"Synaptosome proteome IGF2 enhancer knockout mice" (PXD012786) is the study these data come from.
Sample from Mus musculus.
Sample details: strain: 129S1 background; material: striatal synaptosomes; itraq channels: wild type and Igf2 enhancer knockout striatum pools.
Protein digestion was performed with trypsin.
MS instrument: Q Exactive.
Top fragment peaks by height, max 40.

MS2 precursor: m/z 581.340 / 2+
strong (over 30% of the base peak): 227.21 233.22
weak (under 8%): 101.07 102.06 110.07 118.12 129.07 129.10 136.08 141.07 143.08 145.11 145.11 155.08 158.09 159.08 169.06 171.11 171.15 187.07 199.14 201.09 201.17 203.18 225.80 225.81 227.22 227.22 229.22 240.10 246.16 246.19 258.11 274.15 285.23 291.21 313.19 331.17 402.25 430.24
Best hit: unidentified
Observed mass: 1160.665 Da